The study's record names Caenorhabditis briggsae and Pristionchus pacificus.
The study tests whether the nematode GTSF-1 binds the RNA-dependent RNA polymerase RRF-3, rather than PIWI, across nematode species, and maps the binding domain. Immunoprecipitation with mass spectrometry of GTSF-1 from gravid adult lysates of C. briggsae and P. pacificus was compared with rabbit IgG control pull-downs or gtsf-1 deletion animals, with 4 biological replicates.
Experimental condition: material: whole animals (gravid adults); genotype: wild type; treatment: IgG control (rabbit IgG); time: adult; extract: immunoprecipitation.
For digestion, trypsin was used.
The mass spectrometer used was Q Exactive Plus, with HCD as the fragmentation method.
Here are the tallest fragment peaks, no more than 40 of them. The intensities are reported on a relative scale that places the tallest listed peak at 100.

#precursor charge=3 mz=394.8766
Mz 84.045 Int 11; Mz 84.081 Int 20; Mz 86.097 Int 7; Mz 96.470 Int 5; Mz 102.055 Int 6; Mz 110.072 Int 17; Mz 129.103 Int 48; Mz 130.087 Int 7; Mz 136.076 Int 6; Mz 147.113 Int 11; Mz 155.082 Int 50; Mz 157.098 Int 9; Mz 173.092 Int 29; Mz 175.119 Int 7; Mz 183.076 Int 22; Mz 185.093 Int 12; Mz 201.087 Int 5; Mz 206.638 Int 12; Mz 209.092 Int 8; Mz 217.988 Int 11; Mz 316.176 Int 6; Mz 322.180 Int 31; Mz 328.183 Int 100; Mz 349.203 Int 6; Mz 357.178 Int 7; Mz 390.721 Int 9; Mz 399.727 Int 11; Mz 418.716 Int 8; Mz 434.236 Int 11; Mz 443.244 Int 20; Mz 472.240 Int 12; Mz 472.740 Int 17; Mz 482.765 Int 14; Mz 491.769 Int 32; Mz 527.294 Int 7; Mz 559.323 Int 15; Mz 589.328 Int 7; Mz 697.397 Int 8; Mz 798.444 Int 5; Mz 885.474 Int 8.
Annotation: y1 +K at 147.113 | y3++ +HK at 206.638 | y4 +D at 527.294 | y6 +AV at 697.397 | y6++ at 349.203 | y7 +T at 798.444 | y7++ at 399.727 | y8 +S at 885.474 | y8++ at 443.244 | y9++ +P at 491.769 | y9+++ at 328.183 | b2 +EA at 201.087 | y1-H2O at 129.103 | y1-NH3 at 130.087 | y7-H2O++ at 390.721 | y8-H2O++ at 434.236 | y9-H2O++ at 482.765 | b2-H2O at 183.076 | a1 at 102.055 | a2 at 173.092 | internal APST at 357.178 | imm E-H2O at 84.045 | imm K-NH3 at 84.081 | imm H at 110.072
What it could be: {"EAPSTAVDHKK": "near certain"}
Theoretical neutral mass: 1181.6041 Da
Precursor error: +3.3 ppm
Bond coverage: 7 of 10
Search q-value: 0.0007
Residues whose order the peaks leave open: E1-A2, A6-V7, H9-K10